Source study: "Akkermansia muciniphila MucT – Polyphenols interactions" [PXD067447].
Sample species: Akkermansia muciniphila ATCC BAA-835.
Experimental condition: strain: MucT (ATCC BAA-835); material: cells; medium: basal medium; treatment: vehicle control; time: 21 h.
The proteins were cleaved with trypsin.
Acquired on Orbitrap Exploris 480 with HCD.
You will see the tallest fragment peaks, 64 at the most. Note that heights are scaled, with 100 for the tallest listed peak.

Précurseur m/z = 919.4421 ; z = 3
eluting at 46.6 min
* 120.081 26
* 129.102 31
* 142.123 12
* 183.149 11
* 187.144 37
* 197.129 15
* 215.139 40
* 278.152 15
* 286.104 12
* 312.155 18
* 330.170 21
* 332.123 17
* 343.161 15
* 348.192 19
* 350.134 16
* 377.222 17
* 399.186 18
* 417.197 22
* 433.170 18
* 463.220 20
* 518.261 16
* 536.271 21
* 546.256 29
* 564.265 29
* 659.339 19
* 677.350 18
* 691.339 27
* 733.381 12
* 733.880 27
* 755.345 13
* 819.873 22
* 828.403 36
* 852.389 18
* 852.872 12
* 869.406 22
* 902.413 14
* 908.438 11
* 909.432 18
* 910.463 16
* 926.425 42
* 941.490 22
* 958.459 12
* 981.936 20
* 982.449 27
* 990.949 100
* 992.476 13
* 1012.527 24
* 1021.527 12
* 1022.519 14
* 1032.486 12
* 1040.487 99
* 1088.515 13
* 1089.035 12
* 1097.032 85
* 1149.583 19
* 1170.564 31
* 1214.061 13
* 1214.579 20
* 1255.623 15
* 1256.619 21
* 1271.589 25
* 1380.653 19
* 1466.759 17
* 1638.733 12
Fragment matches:
imm F: 120.081
y1-H2O: 129.102
a2: 187.144
b2-H2O: 197.129
b2: 215.139
y2: 278.152
b3-H2O: 312.155
b3: 330.170
int DSF-H2O: 332.123
int VEN: 343.161
int SFL: 348.192
int DSF: 350.134
y3: 377.222
b4-H2O: 399.186
b4: 417.197
int DSFL: 463.220
a5: 536.271
b5-H2O: 546.256
b5: 564.265
b6-H2O: 659.339
b6: 677.350
y6: 691.339
y14++: 755.345
y15++: 819.873
y7: 828.403
y16++: 869.406
y17++: 926.425
y8: 941.490
y18-H2O++: 981.936
y18-NH3++: 982.449
y18++: 990.949
y9: 1012.527
y19++: 1040.487
y20-NH3++: 1088.515
y20++: 1097.032
y10: 1149.583
y21++: 1170.564
y22++: 1214.061
y23++: 1271.589
y13: 1380.653
y15: 1638.733
Call: LTDSFLVENVEEGCAHAIHNAEVMK (tentative, 50%); alternatively LTDSFLVENVEEGCAHALHNAEVMK (tentative, 50%)
The I/L forms fit the peaks equally well.
Neutral mass: 2755.304 Da